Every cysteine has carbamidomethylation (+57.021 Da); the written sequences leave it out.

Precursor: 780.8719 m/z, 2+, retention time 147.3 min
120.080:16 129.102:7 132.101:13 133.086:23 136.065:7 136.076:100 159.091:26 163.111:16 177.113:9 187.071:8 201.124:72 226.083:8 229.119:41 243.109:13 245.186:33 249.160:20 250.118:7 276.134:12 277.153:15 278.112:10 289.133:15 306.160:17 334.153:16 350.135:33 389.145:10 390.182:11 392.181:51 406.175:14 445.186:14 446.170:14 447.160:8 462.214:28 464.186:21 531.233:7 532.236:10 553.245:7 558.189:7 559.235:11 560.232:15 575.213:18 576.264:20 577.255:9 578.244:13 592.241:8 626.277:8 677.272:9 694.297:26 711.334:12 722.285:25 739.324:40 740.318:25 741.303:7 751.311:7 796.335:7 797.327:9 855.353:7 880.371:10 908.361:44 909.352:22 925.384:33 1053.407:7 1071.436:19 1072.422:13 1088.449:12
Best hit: WFQNYGEYLDIL 99%
Mods: none; Theoretical neutral mass: 1559.7296 Da; Precursor mass error: -0.3 ppm; Matched intensity: 66%; Cleavages seen: 9 of 11; From protein: S-adenosylmethionine-dependent nucleotide dehydratase RSAD2 (RSAD2, Q8WXG1); Position in protein: 165-176; Measured neutral mass: 1559.729 Da; Peptide ends: one end was not made by the enzyme; Order taken from the database: W1-F2, L9-D10
Annotation: 120.08 = imm F; 132.10 = y1; 136.08 = imm Y; 159.09 = imm W; 187.07 = internal GE; 201.12 = internal LD-CO; 229.12 = internal LD; 243.11 = internal QN; 245.19 = y2; 249.16 = internal YL-CO; 250.12 = internal NY-CO; 276.13 = internal FQ; 277.15 = internal YL; 278.11 = internal NY; 306.16 = a2; 334.15 = b2; 350.14 = internal YGE; 392.18 = internal YLD; 406.18 = internal QNY; 445.19 = b3-NH3; 462.21 = b3; 553.25 = internal FQNY; 559.24 = b4-NH3; 576.26 = b4; 722.29 = b5-NH3; 739.32 = b5; 796.34 = b6; 908.36 = b7-NH3; 925.38 = b7; 1071.44 = b8-NH3; 1088.45 = b8

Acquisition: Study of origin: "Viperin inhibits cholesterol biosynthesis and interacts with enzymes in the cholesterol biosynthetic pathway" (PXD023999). The sample is from Homo sapiens. Sample details: strain: HEK293T; material: cells; genotype: 3x-FLAG-viperin overexpression; treatment: anti-FLAG pull-down; extract: anti-FLAG immunoprecipitation. The digest was prepared with trypsin. Instrument used: Orbitrap Fusion. Fragmentation used: HCD.